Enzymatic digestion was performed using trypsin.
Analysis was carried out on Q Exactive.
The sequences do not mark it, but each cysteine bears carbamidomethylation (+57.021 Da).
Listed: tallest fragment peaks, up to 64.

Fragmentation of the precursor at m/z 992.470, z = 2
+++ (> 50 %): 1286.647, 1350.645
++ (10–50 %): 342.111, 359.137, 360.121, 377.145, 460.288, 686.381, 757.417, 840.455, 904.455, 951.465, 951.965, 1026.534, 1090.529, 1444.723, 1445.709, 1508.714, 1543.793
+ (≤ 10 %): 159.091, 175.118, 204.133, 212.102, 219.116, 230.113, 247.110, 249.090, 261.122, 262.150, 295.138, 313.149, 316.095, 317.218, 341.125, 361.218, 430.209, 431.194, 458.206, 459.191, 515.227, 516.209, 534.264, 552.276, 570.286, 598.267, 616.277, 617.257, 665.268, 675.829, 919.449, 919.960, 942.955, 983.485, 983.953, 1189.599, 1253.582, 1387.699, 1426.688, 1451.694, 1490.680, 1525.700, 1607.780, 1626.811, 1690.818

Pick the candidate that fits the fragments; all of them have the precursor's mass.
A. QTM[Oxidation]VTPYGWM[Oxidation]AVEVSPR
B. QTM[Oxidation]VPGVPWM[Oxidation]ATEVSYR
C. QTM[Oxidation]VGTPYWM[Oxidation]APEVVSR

Answer: C
Totals of matched b and y ions: 9 for A, 5 for B and 15 for C.

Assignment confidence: 99%
Interpreted peaks: y11-CH4SO at 1286.647, y11 at 1350.645, y6 at 686.381, y13-CH4SO at 1444.723, y7 at 757.417, b3-NH3 at 360.121, y13 at 1508.714, y9-CH4SO at 1026.534, y9 at 1090.529, y8 at 904.455, y8-CH4SO at 840.455, b3 at 377.145, y4 at 460.288, y14-CH4SO at 1543.793, b3-H2O at 359.137, y2 at 262.150, y10-CH4SO at 1189.599, y12-CH4SO at 1387.699, y14 at 1607.780, y11++ at 675.829, b2 at 230.113, y3 at 361.218, b4-NH3 at 459.191, y1 at 175.118, b2-H2O at 212.102, b6-H2O at 616.277, y12 at 1451.694, int(M[Oxidation]V-CO) at 219.116, int(PYWM[Oxidation]A) at 665.268, int(PY) at 261.122, int(TM[Oxidation]) at 249.090, int(M[Oxidation]V) at 247.110, b6-NH3 at 617.257, parent-NH3++ at 983.953, b4-H2O at 458.206, b3-CH4SO at 313.149, b5-NH3 at 516.209, imm W at 159.091, y15-CH4SO at 1690.818, b5-H2O at 515.227, b6-CH4SO at 570.286